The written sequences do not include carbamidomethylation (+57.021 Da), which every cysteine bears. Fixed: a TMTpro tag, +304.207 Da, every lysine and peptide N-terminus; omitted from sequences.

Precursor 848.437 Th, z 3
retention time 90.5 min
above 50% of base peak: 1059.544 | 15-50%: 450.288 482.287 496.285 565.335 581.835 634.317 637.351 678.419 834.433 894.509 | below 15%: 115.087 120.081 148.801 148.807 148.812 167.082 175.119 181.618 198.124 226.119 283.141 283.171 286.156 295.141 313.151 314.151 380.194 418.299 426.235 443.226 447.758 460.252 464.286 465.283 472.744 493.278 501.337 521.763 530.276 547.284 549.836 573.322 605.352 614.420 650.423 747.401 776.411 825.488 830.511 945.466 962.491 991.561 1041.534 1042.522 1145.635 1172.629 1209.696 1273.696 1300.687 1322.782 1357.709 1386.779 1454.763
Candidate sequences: {"LM(+15.99)LFS(+79.97)PPGQLPQSLSSPSTR": "confident, 99%"}
Modifications: oxidation on M2 and phosphorylation on S5
Theoretical neutral mass: 2542.2827 Da
Bonds covered: 17 of 19
Protein match: Hamartin (Tsc1, Q9EP53)
Protein positions: 317-336
Species: Mus musculus
Observed mass: 2542.289 Da
Fragment assignments:
y1: 175.119
y4: 460.252
y5: 547.284
y6: 634.317
y7: 747.401
y8: 834.433
y9: 962.491
y10: 1059.544
y10^2: 530.276
y11: 1172.629
y12: 1300.687
y13: 1357.709
y14: 1454.763
y15^2: 776.411
b1: 418.299
b2: 565.335
b3: 678.419
b4: 825.488
y4-NH3: 443.226
y9-NH3: 945.466
y9-H2O^2: 472.744
y10-H2O: 1041.534
y10-NH3: 1042.522
y10-NH3^2: 521.763
b2-CH4SO: 501.337
b3-CH4SO: 614.420
b5-H3PO4: 894.509
b6-H3PO4: 991.561
b8-H3PO4: 1145.635
b9-H3PO4: 1273.696
b10-H3PO4: 1386.779
a3: 650.423
internal PQ-CO: 198.124
internal PQ: 226.119
internal PGQ: 283.141
internal PQS-H2O: 295.141
internal PQS: 313.151
internal PPGQ: 380.194
internal LPQS: 426.235
internal PPGQL: 493.278
F immonium: 120.081

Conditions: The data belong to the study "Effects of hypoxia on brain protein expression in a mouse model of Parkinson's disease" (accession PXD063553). The sample derives from Mus musculus. Recorded for this sample: strain: C57BL/6J; material: substantia nigra; extract: phosphopeptide enrichment (Fe-NTA); method: TMTpro multiplex, Orbitrap LC-MS/MS; mixed conditions: alpha-synuclein monomer or preformed fibril injection, normoxia (21% oxygen) or hypoxia (11% oxygen). Protease for the digest: trypsin. The spectra were recorded with HCD fragmentation.